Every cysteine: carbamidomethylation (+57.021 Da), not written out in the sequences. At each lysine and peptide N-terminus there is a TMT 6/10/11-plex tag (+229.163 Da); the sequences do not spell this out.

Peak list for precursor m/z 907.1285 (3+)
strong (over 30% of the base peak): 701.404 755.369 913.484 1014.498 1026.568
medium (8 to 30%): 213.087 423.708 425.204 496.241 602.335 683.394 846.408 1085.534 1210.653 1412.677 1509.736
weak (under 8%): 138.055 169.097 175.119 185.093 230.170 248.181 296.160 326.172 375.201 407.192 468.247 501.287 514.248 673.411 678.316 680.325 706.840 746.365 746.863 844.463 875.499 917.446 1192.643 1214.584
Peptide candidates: {"AAETVPDLPSPPTEAPAPASNTSNR": "very high, 99%"}
Modified residues: only the fixed ones | Molecular formula: C113[13C]4H188N31[15N]O42 | Calculated mass: 2718.3663 Da | Share of listed intensity explained: 92% | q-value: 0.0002 | Source protein: Target of myb1 like 2 membrane trafficking protein (Tom1l2, A0A8I5ZP70) | Protein positions: 491-515 | Measured neutral mass: 2718.364 Da | Order not shown by the fragments: A1-E3, P6-D7, P9-S10, P12-T13, P18-A19, S20-N24
Labelled peaks:
  175.119 y1
  678.316 y6
  846.408 y8
  423.708 y8++
  917.446 y9
  1014.498 y10
  1085.534 y11
  1214.584 y12
  1412.677 y14
  706.840 y14++
  1509.736 y15
  755.369 y15++
  501.287 b3
  602.335 b4
  701.404 b5
  913.484 b7
  1026.568 b8
  1210.653 b10
  746.365 y15-H2O++
  746.863 y15-NH3++
  683.394 b5-H2O
  1192.643 b10-H2O
  673.411 a5
  169.097 internal AP
  185.093 internal PS
  213.087 internal PD
  296.160 internal PPT
  326.172 internal PDL
  425.204 internal PPTE
  496.241 internal PPTEA
  230.170 cleaved tag

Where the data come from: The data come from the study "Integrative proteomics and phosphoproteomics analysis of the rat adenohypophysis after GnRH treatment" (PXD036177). Taxon: Rattus norvegicus. The sample: material: adenohypophysis; multiplexed conditions: negative control and GnRH (gonadorelin) treated. Proteolytic enzyme: trypsin. The peptide ions were fragmented by HCD; the mass spectrometer was Q Exactive HF.